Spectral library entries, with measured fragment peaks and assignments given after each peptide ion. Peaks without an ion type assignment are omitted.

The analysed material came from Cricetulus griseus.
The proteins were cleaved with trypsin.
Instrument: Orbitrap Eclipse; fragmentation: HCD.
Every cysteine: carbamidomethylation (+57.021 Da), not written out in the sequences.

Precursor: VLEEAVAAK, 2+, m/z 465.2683
- 102.055 10 "immonium E"
- 129.102 78 "y1-18"
- 130.086 22 "y1-17"
- 147.112 42 "y1"
- 185.164 100 "a2"
- 201.123 27 "y2-17"
- 213.159 32 "b2"
- 272.161 8 "y3-17"
- 289.186 16 "y3"
- 330.130 7 "internal EEA"
- 388.254 7 "y4"
- 459.290 9 "y5"
- 588.331 22 "y6"
- 717.375 69 "y7"
- 830.460 22 "y8"
Confidence: very strong, 99%

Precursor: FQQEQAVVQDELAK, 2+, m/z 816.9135
- 218.150 21 "y2"
- 240.097 13 "internal QE-18"
- 258.108 28 "internal QE"
- 259.108 33 "b2-17"
- 276.134 100 "b2"
- 331.235 11 "y3"
- 386.167 20 "internal QQE"
- 404.192 33 "b3"
- 460.277 16 "y4"
- 516.209 13 "b4-17"
- 533.230 29 "b4"
- 575.303 23 "y5"
- 670.344 26 "y12-18^2"
- 703.360 54 "y6"
- 732.330 12 "b6"
- 734.371 13 "y13-18^2"
- 802.428 96 "y7"
- 901.497 59 "y8"
- 972.533 73 "y9"
- 1083.567 26 "y10-17"
- 1100.591 48 "y10"
- 1229.636 48 "y11"
- 1340.666 35 "y12-17"
- 1357.696 51 "y12"
Confidence: very strong, 99%